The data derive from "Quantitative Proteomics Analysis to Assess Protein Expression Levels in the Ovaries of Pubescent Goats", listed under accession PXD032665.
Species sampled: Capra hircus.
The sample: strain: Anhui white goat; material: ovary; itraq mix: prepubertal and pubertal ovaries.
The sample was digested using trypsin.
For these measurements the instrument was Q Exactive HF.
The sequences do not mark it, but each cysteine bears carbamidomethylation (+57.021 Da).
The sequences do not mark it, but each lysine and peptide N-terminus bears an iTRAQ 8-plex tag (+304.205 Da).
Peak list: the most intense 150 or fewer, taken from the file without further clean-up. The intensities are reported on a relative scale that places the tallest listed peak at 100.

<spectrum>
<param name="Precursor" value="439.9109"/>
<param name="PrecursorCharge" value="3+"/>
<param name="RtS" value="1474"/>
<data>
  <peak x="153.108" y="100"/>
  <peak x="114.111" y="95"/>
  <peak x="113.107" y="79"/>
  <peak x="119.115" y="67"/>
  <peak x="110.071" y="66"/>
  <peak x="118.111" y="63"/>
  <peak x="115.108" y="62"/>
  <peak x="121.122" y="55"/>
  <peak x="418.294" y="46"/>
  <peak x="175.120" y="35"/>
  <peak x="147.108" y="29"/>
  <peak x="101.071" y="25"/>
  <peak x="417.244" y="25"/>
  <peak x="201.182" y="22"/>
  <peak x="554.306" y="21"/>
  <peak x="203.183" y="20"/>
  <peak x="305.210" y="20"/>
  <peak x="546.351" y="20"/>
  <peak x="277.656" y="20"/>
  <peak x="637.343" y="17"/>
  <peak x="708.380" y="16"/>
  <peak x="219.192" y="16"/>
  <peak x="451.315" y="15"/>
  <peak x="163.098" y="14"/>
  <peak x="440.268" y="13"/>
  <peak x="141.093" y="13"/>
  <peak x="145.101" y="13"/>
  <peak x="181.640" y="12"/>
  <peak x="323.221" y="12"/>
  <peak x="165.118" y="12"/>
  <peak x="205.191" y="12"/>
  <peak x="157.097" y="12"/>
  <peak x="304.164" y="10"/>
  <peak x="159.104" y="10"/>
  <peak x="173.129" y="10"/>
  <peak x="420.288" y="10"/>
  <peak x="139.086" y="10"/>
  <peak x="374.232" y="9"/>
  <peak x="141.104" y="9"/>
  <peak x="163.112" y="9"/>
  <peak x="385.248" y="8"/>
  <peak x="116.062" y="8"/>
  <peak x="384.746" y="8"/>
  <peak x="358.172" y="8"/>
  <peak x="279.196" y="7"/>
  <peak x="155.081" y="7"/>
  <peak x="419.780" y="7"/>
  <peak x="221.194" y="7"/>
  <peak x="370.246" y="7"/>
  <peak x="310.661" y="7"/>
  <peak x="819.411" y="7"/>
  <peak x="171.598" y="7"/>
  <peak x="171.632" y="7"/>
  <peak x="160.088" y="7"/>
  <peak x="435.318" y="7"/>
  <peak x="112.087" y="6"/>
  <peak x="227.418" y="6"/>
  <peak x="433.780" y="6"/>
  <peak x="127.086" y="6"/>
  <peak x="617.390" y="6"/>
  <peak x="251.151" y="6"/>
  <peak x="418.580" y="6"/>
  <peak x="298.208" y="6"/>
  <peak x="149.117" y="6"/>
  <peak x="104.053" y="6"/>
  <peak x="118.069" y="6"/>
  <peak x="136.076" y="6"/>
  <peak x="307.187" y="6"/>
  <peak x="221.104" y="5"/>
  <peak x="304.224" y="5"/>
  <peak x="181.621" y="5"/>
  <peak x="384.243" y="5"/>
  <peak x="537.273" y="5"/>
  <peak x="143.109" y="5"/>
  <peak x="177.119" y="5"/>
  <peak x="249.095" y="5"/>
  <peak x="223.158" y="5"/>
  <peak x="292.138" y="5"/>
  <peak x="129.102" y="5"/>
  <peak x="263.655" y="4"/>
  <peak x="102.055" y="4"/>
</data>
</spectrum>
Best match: LQAM[Oxidation]HLER
Match confidence: 99%
Chemical formula: C49[13C]7H96N17[15N]O16S | Theoretical neutral mass: 1316.7178 Da | Precursor error: -5.2 ppm | Backbone bonds with an ion: 7 of 7
Ions assigned:
- 101.071: immonium Q
- 102.055: immonium E
- 104.053: immonium M
- 110.071: immonium H
- 112.087: immonium R-NH3
- 113.107: reporter
- 114.111: reporter
- 115.108: reporter
- 118.111: reporter
- 119.115: reporter
- 121.122: reporter
- 175.120: y1
- 277.656: y4++
- 304.164: y2
- 305.210: whole tag
- 417.244: y3
- 418.294: b1
- 418.580: p-CH4SO+++
- 537.273: y4-NH3
- 546.351: b2
- 554.306: y4
- 617.390: b3
- 637.343: y5-CH4SO
- 708.380: y6-CH4SO